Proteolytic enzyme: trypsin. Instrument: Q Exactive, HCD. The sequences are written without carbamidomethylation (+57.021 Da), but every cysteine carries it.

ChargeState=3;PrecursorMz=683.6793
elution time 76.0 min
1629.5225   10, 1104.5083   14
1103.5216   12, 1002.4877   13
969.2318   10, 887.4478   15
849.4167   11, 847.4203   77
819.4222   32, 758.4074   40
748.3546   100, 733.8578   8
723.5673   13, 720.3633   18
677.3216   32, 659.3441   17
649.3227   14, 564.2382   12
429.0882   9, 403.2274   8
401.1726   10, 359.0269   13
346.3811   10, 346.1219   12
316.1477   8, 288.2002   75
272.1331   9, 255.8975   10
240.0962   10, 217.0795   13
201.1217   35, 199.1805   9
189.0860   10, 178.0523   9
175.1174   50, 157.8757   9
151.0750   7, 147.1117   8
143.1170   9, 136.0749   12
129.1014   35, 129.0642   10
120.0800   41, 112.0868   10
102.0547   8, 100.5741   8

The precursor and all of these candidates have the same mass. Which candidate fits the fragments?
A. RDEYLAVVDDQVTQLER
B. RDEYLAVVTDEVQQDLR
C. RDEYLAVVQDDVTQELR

B; RDEYLAVVTDEVQQDLR. Match counts for b and y ions: 8 for A, 14 for B and 9 for C.

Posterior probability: 0.99
Annotated peaks: y1 (175.1174), y2 (288.2002), y3 (403.2274), y5 (659.3441), y6 (758.4074), y7 (887.4478), y8 (1002.4877), y9 (1103.5216), b2 (272.1331), b3 (401.1726), b4 (564.2382), b5 (677.3216), b6 (748.3546), b7 (847.4203), a5 (649.3227), a6 (720.3633), int TD-28 (189.0860), int VT (201.1217), int TD (217.0795), int VTD (316.1477), int TDE (346.1219), Imm-E (102.0547), Imm-R-17 (112.0868), Imm-Y (136.0749)